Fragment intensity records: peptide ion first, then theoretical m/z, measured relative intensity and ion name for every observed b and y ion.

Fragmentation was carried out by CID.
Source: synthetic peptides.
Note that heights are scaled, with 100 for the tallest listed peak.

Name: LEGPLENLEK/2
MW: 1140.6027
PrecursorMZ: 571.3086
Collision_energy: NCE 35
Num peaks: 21
243.134 24 b(2)
276.155 2 y(2)
300.155 5 b(3)
316.666 1 y(5)^2
373.208 1 y(6)^2
389.239 1 y(3)
397.208 1 b(4)
421.735 5 y(7)^2
450.245 34 y(8)^2
503.282 10 y(4)
510.292 2 b(5)
514.767 7 y(9)^2
632.325 9 y(5)
639.335 3 b(6)
745.409 4 y(6)
753.378 1 b(7)
842.462 14 y(7)
866.462 2 b(8)
899.483 100 y(8)
995.504 3 b(9)
1028.526 5 y(9)

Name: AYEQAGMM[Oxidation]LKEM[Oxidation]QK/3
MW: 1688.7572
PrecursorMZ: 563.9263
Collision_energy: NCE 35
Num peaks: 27
235.108 11 b(2)
275.171 1 y(2)
276.128 1 y(4)^2
340.176 1 y(5)^2
364.150 4 b(3)
396.718 1 y(6)^2
422.207 1 y(3)
470.236 7 y(7)^2
492.209 3 b(4)
535.756 4 y(8)^2
551.249 2 y(4)
570.265 1 b(10)^2
599.785 28 y(10)^2
620.267 1 b(6)
634.786 1 b(11)^2
663.814 31 y(11)^2
679.344 1 y(5)
708.304 2 b(12)^2
728.336 100 y(12)^2
751.308 1 b(7)
792.428 1 y(6)
809.867 1 y(13)^2
898.343 1 b(8)
939.464 1 y(7)
1011.427 1 b(9)
1127.526 1 y(9)
1198.563 1 y(10)

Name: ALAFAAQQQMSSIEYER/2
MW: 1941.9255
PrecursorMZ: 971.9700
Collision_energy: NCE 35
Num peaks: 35
304.162 6 y(2)
403.234 6 b(4)
467.225 42 y(3)
474.271 17 b(5)
507.732 2 y(8)^2
545.308 21 b(6)
596.267 100 y(4)
635.790 1 y(10)^2
673.367 17 b(7)
699.820 1 y(11)^2
709.352 26 y(5)
735.338 3 y(12)^2
770.857 7 y(13)^2
796.384 56 y(6)
801.425 30 b(8)
844.391 38 y(14)^2
879.909 21 y(15)^2
883.416 81 y(7)
929.484 33 b(9)
936.451 3 y(16)^2
1014.456 54 y(8)
1060.524 50 b(10)
1142.515 62 y(9)
1147.556 26 b(11)
1234.589 8 b(12)
1270.573 61 y(10)
1347.673 27 b(13)
1398.632 44 y(11)
1469.669 48 y(12)
1476.715 24 b(14)
1540.706 15 y(13)
1639.778 9 b(15)
1687.774 1 y(14)
1758.812 1 y(15)
1768.821 9 b(16)

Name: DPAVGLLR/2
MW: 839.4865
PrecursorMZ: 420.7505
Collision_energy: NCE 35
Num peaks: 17
175.119 2 y(1)
213.087 6 b(2)
229.658 1 y(4)^2
279.192 1 y(5)^2
284.124 32 b(3)
288.203 4 y(2)
314.711 2 y(6)^2
363.237 8 y(7)^2
383.193 52 b(4)
401.287 5 y(3)
440.214 4 b(5)
458.309 100 y(4)
553.298 3 b(6)
557.377 23 y(5)
628.414 12 y(6)
666.382 3 b(7)
725.467 1 y(7)

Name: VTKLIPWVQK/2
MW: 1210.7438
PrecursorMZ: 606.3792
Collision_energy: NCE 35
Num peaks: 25
201.123 1 b(2)
275.171 2 y(2)
278.197 1 b(5)^2
329.190 6 y(5)^2
329.218 6 b(3)
374.240 3 y(3)
385.732 1 y(6)^2
419.763 1 b(7)^2
442.274 23 y(7)^2
442.302 23 b(4)
469.297 1 b(8)^2
506.321 61 y(8)^2
533.326 1 b(9)^2
555.386 46 b(5)
556.845 24 y(9)^2
560.319 3 y(4)
652.439 2 b(6)
657.372 100 y(5)
770.456 48 y(6)
838.519 3 b(7)
883.540 45 y(7)
937.587 6 b(8)
1011.635 8 y(8)
1065.646 5 b(9)
1112.683 1 y(9)